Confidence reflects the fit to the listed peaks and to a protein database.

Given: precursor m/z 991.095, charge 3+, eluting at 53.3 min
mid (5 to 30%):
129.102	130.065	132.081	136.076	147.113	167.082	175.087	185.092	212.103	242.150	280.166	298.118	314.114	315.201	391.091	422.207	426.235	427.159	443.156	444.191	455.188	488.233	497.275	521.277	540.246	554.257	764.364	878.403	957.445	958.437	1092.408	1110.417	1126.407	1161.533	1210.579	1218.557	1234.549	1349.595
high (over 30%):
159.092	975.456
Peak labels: 147.113 (y1 +K) | 422.207 (y4 +GSM) | 521.277 (y5 +V) | 764.364 (y7 +NE) | 878.403 (y8 +N) | 975.456 (y9 +P) | 488.233 (y9++) | 1161.533 (y10 +W) | 1218.557 (y11 +G) | 444.191 (b3 +QWE) | 1110.417 (b8) | 129.102 (y1-H2O) | 957.445 (y9-H2O) | 958.437 (y9-NH3) | 298.118 (b2-NH3) | 427.159 (b3-NH3) | 540.246 (b4-NH3) | 1092.408 (b8-H2O) | 167.082 (internal PS-H2O) | 185.092 (internal PS) | 212.103 (internal PN) | 242.150 (internal LQ) | 391.091 (internal C(+57.02)DD) | 426.235 (internal PSLQ) | 455.188 (internal PNNE) | 497.275 (internal PSLQA) | 554.257 (internal PNNEV) | 136.076 (imm Y) | 159.092 (imm W)
Call: QWEIC(+57.02)DDYPSLQAM(+15.99)GWPNNEVGSMK
How sure: 90%
Not ruled out: none close
Elemental formula: C128H187N33O43S3 | Bonds covered: 10 of 24 | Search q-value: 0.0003 | Protein match: Beta-crystallin A3 (CRYBA1, P11843) | Residues: 138-162 | Protein's organism: Bos taurus | Precursor neutral mass: 2970.263 Da

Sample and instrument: The sample was prepared from Bos taurus. The sample: material: lens cortex (laser capture microdissected). The enzyme used for digestion was trypsin. Setup: Q Exactive Plus, HCD.